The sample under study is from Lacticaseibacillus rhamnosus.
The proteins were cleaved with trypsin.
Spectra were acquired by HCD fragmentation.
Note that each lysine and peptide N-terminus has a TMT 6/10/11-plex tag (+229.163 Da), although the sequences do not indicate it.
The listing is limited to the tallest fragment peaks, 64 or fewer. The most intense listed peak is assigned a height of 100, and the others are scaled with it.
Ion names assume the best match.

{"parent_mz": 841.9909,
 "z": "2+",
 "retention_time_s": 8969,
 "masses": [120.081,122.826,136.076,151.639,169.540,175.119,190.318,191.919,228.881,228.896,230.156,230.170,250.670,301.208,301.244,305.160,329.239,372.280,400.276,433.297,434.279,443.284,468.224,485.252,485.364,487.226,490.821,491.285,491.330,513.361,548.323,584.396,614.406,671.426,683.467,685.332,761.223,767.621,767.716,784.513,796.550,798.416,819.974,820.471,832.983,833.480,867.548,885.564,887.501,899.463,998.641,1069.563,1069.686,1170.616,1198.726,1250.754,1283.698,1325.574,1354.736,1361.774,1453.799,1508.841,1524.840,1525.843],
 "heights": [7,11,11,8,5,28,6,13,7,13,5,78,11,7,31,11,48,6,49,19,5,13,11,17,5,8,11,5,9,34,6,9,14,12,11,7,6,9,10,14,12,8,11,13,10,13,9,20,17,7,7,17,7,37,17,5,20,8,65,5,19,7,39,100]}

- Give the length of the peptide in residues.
  A total of 13 residues.

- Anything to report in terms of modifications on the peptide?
  No reportable modification.

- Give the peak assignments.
  * 175.12 = y1
* 485.25 = y3
* 685.33 = y5
* 798.42 = y6
* 899.46 = y7
* 1069.56 = y9
* 1170.62 = y10
* 1283.70 = y11
* 1354.74 = y12
* 329.24 = b1
* 400.28 = b2
* 513.36 = b3
* 614.41 = b4
* 671.43 = b5
* 784.51 = b6
* 885.56 = b7
* 998.64 = b8
* 1069.69 = b9
* 1198.73 = b10
* 1361.77 = b11
* 1508.84 = b12
* 305.16 = y2-NH3
* 468.22 = y3-NH3
* 867.55 = b7-H2O
* 301.24 = a1
* 372.28 = a2
* 485.36 = a3
* 832.98 = prec-H2O 2+
* 833.48 = prec-NH3 2+
* 120.08 = immonium F
* 136.08 = immonium Y
* 230.17 = tag ion

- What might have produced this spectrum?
  VALTGLTIAEYFR - 0.99

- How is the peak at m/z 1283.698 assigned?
  The m/z 1283.698 peak is y11, meaning the last 11 residues (LTGLTIAEYFR), charge 1+.

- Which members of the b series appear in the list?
  b1, b2, b3, b4, b5, b6, b7, b8, b9, b10, b11 and b12.

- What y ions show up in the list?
  y1, y3, y5, y6, y7, y9, y10, y11 and y12.

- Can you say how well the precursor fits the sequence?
  Theoretical m/z = 841.9876, thus error = +3.9 ppm.